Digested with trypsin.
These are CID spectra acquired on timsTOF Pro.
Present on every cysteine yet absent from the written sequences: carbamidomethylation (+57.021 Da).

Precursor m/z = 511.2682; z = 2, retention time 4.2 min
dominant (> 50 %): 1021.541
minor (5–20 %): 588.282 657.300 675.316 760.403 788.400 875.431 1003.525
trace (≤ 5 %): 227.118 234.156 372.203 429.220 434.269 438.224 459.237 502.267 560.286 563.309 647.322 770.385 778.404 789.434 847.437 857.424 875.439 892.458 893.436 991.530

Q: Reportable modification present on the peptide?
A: No, there is none to report.

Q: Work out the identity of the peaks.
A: 434.269 y4 | 563.309 y5 +E | 778.404 y7 +QS | 372.203 b3 +SRQ | 459.237 b4 +S | 588.282 b5 +E | 675.316 b6 +S | 788.400 b7 +L | 875.431 b8 +S | 438.224 b8^2 | 760.403 y7-18 | 227.118 b2-17 | 657.300 b6-18 | 770.385 b7-18 | 857.424 b8-18 | 429.220 b8-18^2 | 560.286 a5 | 647.322 a6 | 847.437 a8 | 502.267 parent-18^2 | 1021.541 parent

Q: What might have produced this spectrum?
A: SRQSESLSK, probability 0.99

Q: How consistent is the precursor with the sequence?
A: Taking 511.2673 as the calculated m/z, the error equals +1.8 ppm.

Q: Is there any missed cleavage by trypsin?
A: Yes: after R2 (1 in all).